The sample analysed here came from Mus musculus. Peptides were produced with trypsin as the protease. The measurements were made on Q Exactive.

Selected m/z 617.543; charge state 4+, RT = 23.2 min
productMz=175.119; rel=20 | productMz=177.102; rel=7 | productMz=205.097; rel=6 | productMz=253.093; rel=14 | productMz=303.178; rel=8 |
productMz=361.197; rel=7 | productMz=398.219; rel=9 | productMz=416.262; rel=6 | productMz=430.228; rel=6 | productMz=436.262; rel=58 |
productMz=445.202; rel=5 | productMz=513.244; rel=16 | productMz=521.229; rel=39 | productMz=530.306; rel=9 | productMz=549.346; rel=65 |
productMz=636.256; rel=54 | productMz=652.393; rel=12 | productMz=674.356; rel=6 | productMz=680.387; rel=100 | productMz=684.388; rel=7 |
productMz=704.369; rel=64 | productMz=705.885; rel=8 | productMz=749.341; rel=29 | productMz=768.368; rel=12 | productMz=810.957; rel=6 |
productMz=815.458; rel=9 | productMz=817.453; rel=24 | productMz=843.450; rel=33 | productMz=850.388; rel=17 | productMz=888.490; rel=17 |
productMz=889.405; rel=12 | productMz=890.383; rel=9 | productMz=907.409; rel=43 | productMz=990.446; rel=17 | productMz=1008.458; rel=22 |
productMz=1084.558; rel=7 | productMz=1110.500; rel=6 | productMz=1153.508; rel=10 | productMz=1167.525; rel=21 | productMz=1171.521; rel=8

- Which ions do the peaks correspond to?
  {"175.119": "y1 +R", "303.178": "y2 +Q", "416.262": "y3 +I", "530.306": "y4 +N", "704.369": "y6 +SS", "817.453": "y7 +L", "888.490": "y8 +A", "1110.500": "y9 +C(cys)", "1167.525": "y10 +G", "398.219": "b3 +FLH", "513.244": "b4 +D", "768.368": "b7 +PSA"}

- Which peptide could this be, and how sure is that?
  FLHDPSATQGFVGC(cys)ALSSNIQR
Assignment confidence: 90%

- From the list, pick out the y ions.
  y1, y2, y3, y4, y6, y7, y8, y9 and y10.

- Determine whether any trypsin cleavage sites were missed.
  No missed sites.

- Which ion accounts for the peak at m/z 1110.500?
  m/z 1110.500 represents y9, namely the last 9 residues (CALSSNIQR), charge 1+.